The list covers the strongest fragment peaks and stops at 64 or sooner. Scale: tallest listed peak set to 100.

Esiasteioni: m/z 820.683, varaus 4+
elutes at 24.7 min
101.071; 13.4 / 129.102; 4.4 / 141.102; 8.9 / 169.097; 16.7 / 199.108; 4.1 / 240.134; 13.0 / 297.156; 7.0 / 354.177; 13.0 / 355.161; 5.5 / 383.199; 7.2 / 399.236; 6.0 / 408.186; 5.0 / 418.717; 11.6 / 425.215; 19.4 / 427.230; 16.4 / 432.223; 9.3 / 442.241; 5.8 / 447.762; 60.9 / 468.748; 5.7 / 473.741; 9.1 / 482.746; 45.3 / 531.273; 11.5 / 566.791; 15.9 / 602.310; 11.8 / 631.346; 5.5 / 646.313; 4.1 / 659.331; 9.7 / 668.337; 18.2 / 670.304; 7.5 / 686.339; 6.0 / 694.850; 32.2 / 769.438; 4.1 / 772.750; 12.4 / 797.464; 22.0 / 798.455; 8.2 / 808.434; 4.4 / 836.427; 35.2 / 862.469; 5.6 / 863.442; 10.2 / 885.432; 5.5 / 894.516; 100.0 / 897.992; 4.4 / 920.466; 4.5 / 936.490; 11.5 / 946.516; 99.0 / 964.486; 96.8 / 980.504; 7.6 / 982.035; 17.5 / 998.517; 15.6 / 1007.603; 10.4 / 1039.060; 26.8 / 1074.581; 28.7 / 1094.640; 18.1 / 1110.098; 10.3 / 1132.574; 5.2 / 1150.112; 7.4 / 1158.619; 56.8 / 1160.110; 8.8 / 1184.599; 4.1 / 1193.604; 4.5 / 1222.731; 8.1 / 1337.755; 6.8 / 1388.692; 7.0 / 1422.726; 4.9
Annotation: 797.464 y8, 399.236 y8^2, 894.516 y9, 447.762 y9^2, 1007.603 y10, 1094.640 y11, 1222.731 y12, 1337.755 y13, 769.438 y15^2, 862.469 y17^2, 897.992 y18^2, 946.516 y19^2, 631.346 y19^3, 982.035 y20^2, 1039.060 y21^2, 1074.581 y22^2, 1110.098 y23^2, 1158.619 y24^2, 772.750 y24^3, 199.108 b2, 442.241 b4, 668.337 b6, 383.199 b7^2, 836.427 b8, 418.717 b8^2, 964.486 b9, 482.746 b9^2, 531.273 b10^2, 1132.574 b11, 566.791 b11^2, 602.310 b12^2, 659.331 b13^2, 1388.692 b14, 694.850 b14^2, 1193.604 b24^2, 1150.112 y24-17^2, 425.215 b4-17, 473.741 b9-18^2, 686.339 b14-17^2, 1184.599 b24-18^2, 808.434 a8, 936.490 a9, 141.102 PA-28 internal, 169.097 PA internal, 240.134 PAA internal, 297.156 PAQ internal, 354.177 PAAN internal, 355.161 PAAD internal, 101.071 immonium Q
First choice: TPSRPEPAQPAANAPAADTVDKSLPPAAVNGIR, probability 99%
Mods: none
Formula: C141H231N43O47
Intensity explained: 89%
Cleavages seen: 20 of 32
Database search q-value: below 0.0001
Protein match: Uncharacterized protein (Amuc_0174, B2ULX4)
Location: 40-72
Protein's organism: Akkermansia muciniphila

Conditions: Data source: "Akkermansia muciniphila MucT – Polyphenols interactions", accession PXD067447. Sample: Akkermansia muciniphila ATCC BAA-835. Conditions of this sample: strain: MucT (ATCC BAA-835); material: cells; medium: basal medium; treatment: vehicle control; time: 21 h. The peptides result from digestion with trypsin. Mass spectrometer Orbitrap Exploris 480, fragmentation HCD.